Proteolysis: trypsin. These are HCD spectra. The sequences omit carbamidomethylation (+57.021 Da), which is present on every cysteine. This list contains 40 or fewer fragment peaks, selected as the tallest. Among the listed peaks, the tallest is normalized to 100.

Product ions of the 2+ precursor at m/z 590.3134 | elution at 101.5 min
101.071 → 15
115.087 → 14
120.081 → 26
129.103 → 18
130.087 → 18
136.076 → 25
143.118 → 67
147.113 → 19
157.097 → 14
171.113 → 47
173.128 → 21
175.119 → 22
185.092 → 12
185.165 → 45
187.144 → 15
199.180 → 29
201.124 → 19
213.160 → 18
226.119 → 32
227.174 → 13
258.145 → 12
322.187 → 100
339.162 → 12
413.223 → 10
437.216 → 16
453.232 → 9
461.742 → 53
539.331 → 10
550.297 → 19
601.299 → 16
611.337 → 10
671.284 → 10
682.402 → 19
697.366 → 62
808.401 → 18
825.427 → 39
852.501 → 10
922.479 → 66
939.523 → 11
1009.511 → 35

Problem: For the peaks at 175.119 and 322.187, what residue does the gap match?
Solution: Peak-to-peak difference 147.068; matches phenylalanine (F), residue mass 147.068.

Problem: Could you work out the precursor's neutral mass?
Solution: It is 1178.612 Da, since (m/z − 1.00728) × 2 gives that value.

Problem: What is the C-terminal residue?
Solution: Arginine, written R.

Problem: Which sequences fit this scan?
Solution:
1. GISPQFLDFR [0.99]

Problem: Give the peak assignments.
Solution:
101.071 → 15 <immonium Q>
115.087 → 14 <?>
120.081 → 26 <immonium F>
129.103 → 18 <?>
130.087 → 18 <?>
136.076 → 25 <?>
143.118 → 67 <a2>
147.113 → 19 <?>
157.097 → 14 <internal-SP-CO>
171.113 → 47 <b2>
173.128 → 21 <internal-IS-CO>
175.119 → 22 <y1>
185.092 → 12 <internal-SP>
185.165 → 45 <?>
187.144 → 15 <?>
199.180 → 29 <?>
201.124 → 19 <internal-IS>
213.160 → 18 <?>
226.119 → 32 <internal-PQ>
227.174 → 13 <?>
258.145 → 12 <b3>
322.187 → 100 <y2>
339.162 → 12 <?>
413.223 → 10 <?>
437.216 → 16 <y3>
453.232 → 9 <y7-NH3²⁺>
461.742 → 53 <y7²⁺>
539.331 → 10 <?>
550.297 → 19 <y4>
601.299 → 16 <internal-PQFLD>
611.337 → 10 <?>
671.284 → 10 <?>
682.402 → 19 <?>
697.366 → 62 <y5>
808.401 → 18 <y6-NH3>
825.427 → 39 <y6>
852.501 → 10 <?>
922.479 → 66 <y7>
939.523 → 11 <?>
1009.511 → 35 <y8>

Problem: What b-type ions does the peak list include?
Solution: b2 and b3.

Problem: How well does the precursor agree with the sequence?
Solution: Calculated m/z: 590.3115; error: +3.3 ppm.